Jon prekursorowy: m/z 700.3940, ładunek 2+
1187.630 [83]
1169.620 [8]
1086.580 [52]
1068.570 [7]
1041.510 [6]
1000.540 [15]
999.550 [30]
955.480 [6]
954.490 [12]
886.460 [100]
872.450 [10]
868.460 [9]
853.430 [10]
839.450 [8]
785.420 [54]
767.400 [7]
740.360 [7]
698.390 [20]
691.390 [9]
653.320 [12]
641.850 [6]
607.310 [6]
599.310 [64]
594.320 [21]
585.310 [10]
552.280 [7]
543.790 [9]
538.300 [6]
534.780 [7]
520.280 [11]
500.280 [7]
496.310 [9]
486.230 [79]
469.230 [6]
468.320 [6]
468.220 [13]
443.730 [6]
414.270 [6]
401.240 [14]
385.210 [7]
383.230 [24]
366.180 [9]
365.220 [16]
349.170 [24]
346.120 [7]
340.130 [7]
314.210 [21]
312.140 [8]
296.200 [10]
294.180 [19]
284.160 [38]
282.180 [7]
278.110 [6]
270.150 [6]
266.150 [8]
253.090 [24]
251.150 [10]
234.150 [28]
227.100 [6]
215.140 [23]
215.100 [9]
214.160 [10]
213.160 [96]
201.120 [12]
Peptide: VLTSLTSVLHDSK, probability 99%
Elemental formula: C61H106N16O21
Precursor error: +1.1 ppm
Share of listed intensity explained: 70%
Bonds covered: 9 of 12
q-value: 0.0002
Measured neutral mass: 1398.773 Da
Stretches of unproven order: V1-L2, D11-K13
Peak annotations:
- y3+, 349.17
- y4+, 486.23
- y5+, 599.31
- y6+, 698.39
- y7+, 785.42
- y8+, 886.46
- y8++, 443.73
- y9+, 999.55
- y9++, 500.28
- y10+, 1086.58
- y10++, 543.79
- y11+, 1187.63
- y11++, 594.32
- b2+, 213.16
- b3+, 314.21
- b4+, 401.24
- y4-H2O+, 468.22
- y7-H2O+, 767.40
- y8-H2O+, 868.46
- y10-H2O+, 1068.57
- y10-H2O++, 534.78
- y11-H2O+, 1169.62
- y11-H2O++, 585.31
- y12-H2O++, 641.85
- b3-H2O+, 296.20
- b4-H2O+, 383.23
- b5-H2O+, 496.31
- precursor-H2O++, 691.39
- internal LT, 215.14
- internal LH, 251.15
- internal LHD, 366.18

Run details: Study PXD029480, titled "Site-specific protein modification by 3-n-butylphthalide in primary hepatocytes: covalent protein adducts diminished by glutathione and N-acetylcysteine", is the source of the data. Species of origin: Rattus norvegicus. Proteins were cut into peptides with trypsin. MS/MS acquired on Q Exactive HF-X.